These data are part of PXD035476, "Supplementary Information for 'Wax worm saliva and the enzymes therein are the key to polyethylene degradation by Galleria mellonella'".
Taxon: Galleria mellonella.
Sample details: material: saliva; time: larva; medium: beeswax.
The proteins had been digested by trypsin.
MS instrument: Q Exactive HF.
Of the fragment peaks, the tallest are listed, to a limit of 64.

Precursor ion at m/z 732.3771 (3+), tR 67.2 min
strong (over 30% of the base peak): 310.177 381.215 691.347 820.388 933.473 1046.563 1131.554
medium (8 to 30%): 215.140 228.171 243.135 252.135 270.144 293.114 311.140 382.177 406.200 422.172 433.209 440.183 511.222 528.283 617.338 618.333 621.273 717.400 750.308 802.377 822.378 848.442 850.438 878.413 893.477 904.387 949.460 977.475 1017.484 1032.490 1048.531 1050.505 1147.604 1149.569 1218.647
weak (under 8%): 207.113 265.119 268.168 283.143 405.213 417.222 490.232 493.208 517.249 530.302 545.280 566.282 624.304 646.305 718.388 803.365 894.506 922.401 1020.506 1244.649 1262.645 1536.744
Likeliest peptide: VKPTAYGMEATLIEYFAYK
Confidence in the match: very high
PTMs: none
Formula: C104H155N21O29S
Share of listed intensity explained: 77%
Cleavages seen: 13 of 18
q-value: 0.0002
Protein's organism: Galleria mellonella
Neutral mass: 2194.109 Da
Annotation:
ion	m/z
y7	933.473
y6	820.388
y5	691.347
y3	381.215
y2	310.177
y8	1046.563
b11-H2O	1131.554
y4	528.283
y9	1147.604
b10	1048.531
b2	228.171
b11	1149.569
b9	977.475
b8	848.442
b7	717.400
internal TL	215.140
internal EYF-H2O	422.172
internal PTA	270.144
internal PTA-H2O	252.135
internal YFA	382.177
internal EYFA	511.222
internal EY	293.114
internal IE	243.135
internal EYF	440.183
y6-H2O	802.377
internal PTAY	433.209
internal PTAYGM	621.273
internal IEY	406.200
internal YF	311.140
y10	1218.647
b12-H2O	1244.649
b11-H2O(2+)	566.282
internal EY-CO	265.119
b12	1262.645
internal PTAYG	490.232
y6-NH3	803.365
y16(3+)	624.304
internal YF-CO	283.143